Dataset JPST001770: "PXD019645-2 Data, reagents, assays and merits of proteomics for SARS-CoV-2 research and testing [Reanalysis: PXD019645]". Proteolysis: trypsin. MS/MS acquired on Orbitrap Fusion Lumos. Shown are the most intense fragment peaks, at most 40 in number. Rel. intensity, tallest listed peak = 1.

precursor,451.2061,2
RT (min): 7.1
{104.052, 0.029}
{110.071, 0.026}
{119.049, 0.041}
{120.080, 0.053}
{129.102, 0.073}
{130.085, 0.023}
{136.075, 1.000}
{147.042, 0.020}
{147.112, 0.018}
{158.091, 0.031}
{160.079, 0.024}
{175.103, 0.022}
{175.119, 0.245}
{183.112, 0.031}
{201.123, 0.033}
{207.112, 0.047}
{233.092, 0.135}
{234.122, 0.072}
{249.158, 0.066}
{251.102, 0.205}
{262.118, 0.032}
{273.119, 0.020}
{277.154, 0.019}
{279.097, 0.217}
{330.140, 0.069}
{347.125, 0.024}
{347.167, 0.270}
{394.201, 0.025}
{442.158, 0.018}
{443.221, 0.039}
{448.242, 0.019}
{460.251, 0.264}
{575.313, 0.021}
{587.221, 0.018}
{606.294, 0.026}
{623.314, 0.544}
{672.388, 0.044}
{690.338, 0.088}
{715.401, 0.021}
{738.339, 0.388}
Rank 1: YDYLGDR (confidence 0.99)
PTMs: none; Calculated mass: 900.3977 Da; Precursor error: -0.1 ppm; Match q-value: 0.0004
Fragment ions:
y1 175.119
y3 347.167
y4 460.251
y5 623.314
y6 738.339
b2 279.097
b3 442.158
y1-NH3 158.091
y2-NH3 273.119
y3-NH3 330.140
y4-NH3 443.221
a2 251.102
internal YL-CO 249.158
internal YL 277.154
imm(Y) 136.075